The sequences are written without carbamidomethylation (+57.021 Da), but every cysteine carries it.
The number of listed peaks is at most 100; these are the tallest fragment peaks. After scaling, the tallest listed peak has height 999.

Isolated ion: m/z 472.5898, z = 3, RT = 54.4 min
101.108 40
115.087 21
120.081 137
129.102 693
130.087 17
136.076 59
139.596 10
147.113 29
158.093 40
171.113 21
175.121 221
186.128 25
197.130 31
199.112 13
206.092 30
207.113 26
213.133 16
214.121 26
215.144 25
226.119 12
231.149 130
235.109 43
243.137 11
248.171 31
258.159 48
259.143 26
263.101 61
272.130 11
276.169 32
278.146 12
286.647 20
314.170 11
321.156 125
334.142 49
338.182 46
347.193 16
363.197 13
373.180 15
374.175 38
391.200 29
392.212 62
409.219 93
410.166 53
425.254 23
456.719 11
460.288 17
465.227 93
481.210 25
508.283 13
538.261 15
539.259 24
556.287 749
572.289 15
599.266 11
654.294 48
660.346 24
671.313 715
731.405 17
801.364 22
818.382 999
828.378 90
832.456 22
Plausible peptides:
- KAPQM(ox)IAAELAEK (confidence 90%)
Modifications: oxidation on M5 | Formula: C61H106N16O20S | Theoretical neutral mass: 1414.7490 Da | Precursor mass error: -1.0 ppm | Explained intensity: 17% | Bond coverage: 6 of 12 | Protein's organism: Streptococcus pneumoniae | Precursor neutral mass: 1414.748 Da | Order taken from the database: K1-Q4, A8-L10, A11-E12
Labelled peaks: 101.108 [a1], 129.102 [y1-18], 130.087 [y1-17], 147.113 [y1], 213.133 [b4^2], 286.647 [b5^2], 347.193 [y3], 425.254 [b4], 572.289 [b5], 660.346 [y6], 731.405 [y7]

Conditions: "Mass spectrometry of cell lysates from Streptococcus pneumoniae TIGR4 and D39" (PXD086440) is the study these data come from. Species listed for the study: Streptococcus pneumoniae TIGR4 and Streptococcus pneumoniae D39. Sample details: strain: TIGR4; genotype: wild type; material: cell lysate; extract: size-exclusion fractions 4-5, >10 kDa, SDS-PAGE band. Protease for the digest: trypsin. Recorded on Q Exactive HF.